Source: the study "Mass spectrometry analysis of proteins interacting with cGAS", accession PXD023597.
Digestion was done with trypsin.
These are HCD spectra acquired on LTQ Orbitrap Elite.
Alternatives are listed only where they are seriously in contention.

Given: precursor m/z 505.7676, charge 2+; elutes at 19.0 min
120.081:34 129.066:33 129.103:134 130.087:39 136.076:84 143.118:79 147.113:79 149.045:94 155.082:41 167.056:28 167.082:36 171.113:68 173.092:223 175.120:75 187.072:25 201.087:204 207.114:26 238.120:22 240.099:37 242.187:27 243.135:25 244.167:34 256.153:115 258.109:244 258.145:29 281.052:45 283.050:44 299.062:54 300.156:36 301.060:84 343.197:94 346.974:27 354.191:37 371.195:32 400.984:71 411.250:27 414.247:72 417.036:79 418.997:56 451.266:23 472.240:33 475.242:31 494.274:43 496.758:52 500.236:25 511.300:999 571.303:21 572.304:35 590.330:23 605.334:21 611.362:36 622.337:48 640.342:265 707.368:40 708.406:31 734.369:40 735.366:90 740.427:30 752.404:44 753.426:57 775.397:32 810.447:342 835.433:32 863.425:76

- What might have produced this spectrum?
  AEGLEPPAAR
Confidence: confident

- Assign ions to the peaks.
  143.12  internal-GL-CO
171.11  internal-GL
173.09  a2
175.12  y1
187.07  internal-EG
201.09  b2
240.10  b3-H2O
243.14  internal-LE
256.15  y5++
258.11  b3
300.16  internal-EGL
343.20  a4
371.20  b4
414.25  y4
472.24  a5
494.27  y5-NH3
496.76  p-H2O++
500.24  b5
511.30  y5
622.34  y6-H2O
640.34  y6
753.43  y7
810.45  y8

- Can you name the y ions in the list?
  y1, y4, y5, y6, y7 and y8.